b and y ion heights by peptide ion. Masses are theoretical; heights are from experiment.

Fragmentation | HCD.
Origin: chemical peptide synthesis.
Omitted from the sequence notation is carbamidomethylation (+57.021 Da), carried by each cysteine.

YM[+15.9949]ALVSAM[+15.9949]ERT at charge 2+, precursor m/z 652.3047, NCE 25
m_z: 276.167 | i: 23 | annotation: y2,
m_z: 311.106 | i: 542 | annotation: b2,
m_z: 382.143 | i: 529 | annotation: b3,
m_z: 405.209 | i: 32 | annotation: y3,
m_z: 495.227 | i: 352 | annotation: b4,
m_z: 497.255 | i: 5 | annotation: y9^2+,
m_z: 552.245 | i: 66 | annotation: y4,
m_z: 570.773 | i: 89 | annotation: y10^2+,
m_z: 592.776 | i: 67 | annotation: b10^2+,
m_z: 594.296 | i: 205 | annotation: b5,
m_z: 623.282 | i: 145 | annotation: y5,
m_z: 681.328 | i: 33 | annotation: b6,
m_z: 710.314 | i: 942 | annotation: y6,
m_z: 752.365 | i: 14 | annotation: b7,
m_z: 809.382 | i: 787 | annotation: y7,
m_z: 899.400 | i: 5 | annotation: b8,
m_z: 922.466 | i: 340 | annotation: y8,
m_z: 993.503 | i: 999 | annotation: y9,
m_z: 1028.443 | i: 4 | annotation: b9,
m_z: 1140.539 | i: 21 | annotation: y10

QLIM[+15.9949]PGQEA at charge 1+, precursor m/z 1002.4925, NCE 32
m_z: 242.150 | i: 131 | annotation: b2,
m_z: 355.234 | i: 195 | annotation: b3,
m_z: 404.178 | i: 50 | annotation: y4,
m_z: 501.230 | i: 999 | annotation: y5,
m_z: 502.269 | i: 118 | annotation: b4,
m_z: 648.266 | i: 140 | annotation: y6

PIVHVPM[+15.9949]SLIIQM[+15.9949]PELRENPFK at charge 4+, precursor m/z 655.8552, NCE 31
m_z: 147.113 | i: 429 | annotation: y1,
m_z: 211.144 | i: 247 | annotation: b2,
m_z: 322.200 | i: 172 | annotation: b6^2+,
m_z: 391.234 | i: 199 | annotation: y3,
m_z: 395.714 | i: 325 | annotation: y6^2+,
m_z: 395.718 | i: 325 | annotation: b7^2+,
m_z: 439.234 | i: 328 | annotation: b8^2+,
m_z: 447.271 | i: 302 | annotation: b4,
m_z: 495.776 | i: 195 | annotation: b9^2+,
m_z: 546.340 | i: 546 | annotation: b5,
m_z: 565.304 | i: 166 | annotation: y9^2+,
m_z: 634.320 | i: 148 | annotation: y5,
m_z: 638.821 | i: 296 | annotation: y10^2+,
m_z: 692.360 | i: 485 | annotation: y17^3+,
m_z: 702.851 | i: 413 | annotation: y11^2+,
m_z: 725.383 | i: 130 | annotation: y18^3+,
m_z: 759.393 | i: 999 | annotation: y12^2+,
m_z: 815.935 | i: 699 | annotation: y13^2+,
m_z: 877.460 | i: 328 | annotation: b8,
m_z: 1038.037 | i: 160 | annotation: y17^2+,
m_z: 1129.600 | i: 217 | annotation: y9